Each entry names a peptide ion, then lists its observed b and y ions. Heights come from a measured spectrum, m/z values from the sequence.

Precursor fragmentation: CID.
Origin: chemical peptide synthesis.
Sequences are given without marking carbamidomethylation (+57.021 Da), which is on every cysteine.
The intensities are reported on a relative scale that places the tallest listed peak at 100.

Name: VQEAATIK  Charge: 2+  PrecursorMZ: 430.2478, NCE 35
228.134 30 b2
357.177 6 b3
361.245 3 y3
380.714 14 y7 2+
503.319 12 y5
632.361 100 y6
760.420 5 y7

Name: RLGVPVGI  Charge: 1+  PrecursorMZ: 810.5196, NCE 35
270.192 13 b2
288.192 5 y3
327.214 11 b3
385.245 100 y4
426.282 51 b4
484.313 3 y5
523.335 8 b5
541.334 4 y6
622.404 22 b6
654.419 15 y7
679.425 55 b7

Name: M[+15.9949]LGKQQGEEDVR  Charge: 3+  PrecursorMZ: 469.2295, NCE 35
175.119 4 y1
261.127 12 b2
274.187 100 y2
318.148 1 b3
324.153 1 y5 2+
351.684 3 b6 2+
380.195 3 b7 2+
389.214 7 y3
416.693 3 y7 2+
444.716 18 b8 2+
446.243 3 b4
509.237 4 b9 2+
518.257 21 y4
544.770 4 y9 2+
566.751 87 b10 2+
573.281 78 y10 2+
574.302 67 b5
629.823 16 y11 2+
647.299 6 y5
702.360 4 b6
704.321 12 y6